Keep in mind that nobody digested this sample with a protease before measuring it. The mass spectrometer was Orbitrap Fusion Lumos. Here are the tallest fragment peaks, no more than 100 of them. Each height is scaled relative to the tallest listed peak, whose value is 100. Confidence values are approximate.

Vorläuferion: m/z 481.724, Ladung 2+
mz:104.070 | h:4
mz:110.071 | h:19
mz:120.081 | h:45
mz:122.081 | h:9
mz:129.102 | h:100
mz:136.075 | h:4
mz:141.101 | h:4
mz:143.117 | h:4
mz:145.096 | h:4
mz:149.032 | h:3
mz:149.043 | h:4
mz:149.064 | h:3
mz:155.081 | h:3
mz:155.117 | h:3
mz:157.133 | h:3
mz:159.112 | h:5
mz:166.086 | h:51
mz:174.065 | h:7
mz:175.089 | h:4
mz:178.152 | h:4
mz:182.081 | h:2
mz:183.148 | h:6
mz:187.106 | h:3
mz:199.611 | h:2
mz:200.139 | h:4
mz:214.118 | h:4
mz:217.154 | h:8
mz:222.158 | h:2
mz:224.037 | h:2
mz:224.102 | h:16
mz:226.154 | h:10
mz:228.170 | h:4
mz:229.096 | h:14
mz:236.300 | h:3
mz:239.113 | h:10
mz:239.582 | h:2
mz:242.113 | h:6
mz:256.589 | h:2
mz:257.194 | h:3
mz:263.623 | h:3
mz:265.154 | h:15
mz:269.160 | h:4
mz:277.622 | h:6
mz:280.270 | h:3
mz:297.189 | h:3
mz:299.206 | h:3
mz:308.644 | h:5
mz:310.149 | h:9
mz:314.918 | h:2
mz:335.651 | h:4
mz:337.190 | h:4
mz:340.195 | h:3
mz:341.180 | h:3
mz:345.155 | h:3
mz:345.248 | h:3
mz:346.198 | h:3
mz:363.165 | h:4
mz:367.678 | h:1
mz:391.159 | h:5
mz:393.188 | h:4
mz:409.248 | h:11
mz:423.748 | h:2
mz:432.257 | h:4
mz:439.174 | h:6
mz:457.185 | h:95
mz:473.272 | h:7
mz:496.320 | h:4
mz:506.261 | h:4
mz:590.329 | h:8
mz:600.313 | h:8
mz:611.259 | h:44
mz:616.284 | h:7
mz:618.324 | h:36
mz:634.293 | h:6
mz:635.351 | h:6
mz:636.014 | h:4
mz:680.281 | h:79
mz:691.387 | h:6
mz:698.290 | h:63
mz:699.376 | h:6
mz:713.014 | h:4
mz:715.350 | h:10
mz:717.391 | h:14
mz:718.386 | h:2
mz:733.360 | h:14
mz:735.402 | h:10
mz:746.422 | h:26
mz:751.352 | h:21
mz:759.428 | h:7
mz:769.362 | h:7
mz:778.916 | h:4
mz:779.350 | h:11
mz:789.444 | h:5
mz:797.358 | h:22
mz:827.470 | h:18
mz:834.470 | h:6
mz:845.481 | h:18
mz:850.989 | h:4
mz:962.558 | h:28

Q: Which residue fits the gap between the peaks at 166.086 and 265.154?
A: The distance between the peaks is 99.068, which fits the residue mass of valine (V), 99.068.

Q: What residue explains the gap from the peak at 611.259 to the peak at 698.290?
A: The spacing comes out at 87.031. That corresponds to serine (S), residue mass 87.032.

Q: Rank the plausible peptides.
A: {"HTAM(ox)PGSVF": "99%"}

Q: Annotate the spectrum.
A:
110.071  immonium H
120.081  immonium F
155.081  internal PG
159.112  internal SV-CO
166.086  y1+
187.106  internal SV
224.102  internal PGS-H2O
229.096  b4++
239.113  b2+
242.113  internal PGS
265.154  y2+
277.622  b5++
310.149  b3+
341.180  internal PGSV
393.188  b4-CH4SO+
439.174  b4-H2O+
457.185  b4+
506.261  y5+
611.259  b6+
634.293  b7-CH4SO+
680.281  b7-H2O+
698.290  b7+
733.360  b8-CH4SO+
769.362  a8+
779.350  b8-H2O+
797.358  b8+

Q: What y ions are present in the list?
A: y1, y2 and y5.

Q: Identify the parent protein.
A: Chemerin-like receptor 1 (CMKLR1, Q99788, Homo sapiens), residues 286 to 294.